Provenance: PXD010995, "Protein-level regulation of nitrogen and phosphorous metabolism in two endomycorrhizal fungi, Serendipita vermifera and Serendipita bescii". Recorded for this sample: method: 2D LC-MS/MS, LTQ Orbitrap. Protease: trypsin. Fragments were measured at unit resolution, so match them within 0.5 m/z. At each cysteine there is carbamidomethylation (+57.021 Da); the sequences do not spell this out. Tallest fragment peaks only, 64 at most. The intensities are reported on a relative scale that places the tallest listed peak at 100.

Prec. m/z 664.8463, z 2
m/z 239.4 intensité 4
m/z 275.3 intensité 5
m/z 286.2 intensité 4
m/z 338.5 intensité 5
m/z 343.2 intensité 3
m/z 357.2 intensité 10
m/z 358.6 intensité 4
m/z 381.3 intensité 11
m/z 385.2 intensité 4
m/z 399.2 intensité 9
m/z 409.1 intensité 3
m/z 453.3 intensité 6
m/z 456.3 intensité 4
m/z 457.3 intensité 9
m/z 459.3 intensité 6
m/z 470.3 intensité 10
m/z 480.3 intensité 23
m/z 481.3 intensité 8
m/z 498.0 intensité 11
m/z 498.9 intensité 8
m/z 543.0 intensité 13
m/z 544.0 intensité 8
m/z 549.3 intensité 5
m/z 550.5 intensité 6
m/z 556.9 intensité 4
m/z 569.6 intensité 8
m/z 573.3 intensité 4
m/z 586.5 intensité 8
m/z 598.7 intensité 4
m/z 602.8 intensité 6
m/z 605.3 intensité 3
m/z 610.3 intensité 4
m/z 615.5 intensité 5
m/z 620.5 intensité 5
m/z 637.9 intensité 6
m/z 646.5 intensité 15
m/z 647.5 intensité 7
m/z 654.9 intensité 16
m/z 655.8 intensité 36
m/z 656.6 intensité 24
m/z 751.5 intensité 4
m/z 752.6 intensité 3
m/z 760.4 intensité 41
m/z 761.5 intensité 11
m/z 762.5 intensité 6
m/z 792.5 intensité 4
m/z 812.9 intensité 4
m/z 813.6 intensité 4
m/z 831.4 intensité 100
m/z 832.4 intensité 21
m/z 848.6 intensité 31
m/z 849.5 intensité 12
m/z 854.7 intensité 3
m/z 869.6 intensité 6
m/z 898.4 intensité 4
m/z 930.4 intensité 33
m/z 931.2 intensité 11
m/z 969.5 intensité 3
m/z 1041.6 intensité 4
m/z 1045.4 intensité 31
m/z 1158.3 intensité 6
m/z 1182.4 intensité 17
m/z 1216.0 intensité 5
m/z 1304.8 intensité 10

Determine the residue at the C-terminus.
K (lysine).

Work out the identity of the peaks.
- 457.3: y3
- 586.5: y4
- 760.4: y6
- 831.4: y7
- 930.4: y8
- 1045.4: y9
- 399.2: b4
- 1182.4: b11
- 480.3: b5-H2O
- 470.3: a5
- 655.8: prec-H2O^2+
- 481.3: b5-H2O M+1
- 761.5: y6 M+1
- 832.4: y7 M+1
- 931.2: y8 M+1

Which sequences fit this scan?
{"IGLDVASSEFYK": "near certain, 99%"}

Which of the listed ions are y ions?
y3, y4, y6, y7, y8 and y9.

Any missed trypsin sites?
The peptide contains none.

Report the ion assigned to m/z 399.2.
The peak at m/z 399.2 belongs to b4, i.e. the first 4 residues (IGLD), charge 1+.

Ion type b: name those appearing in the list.
b4 and b11.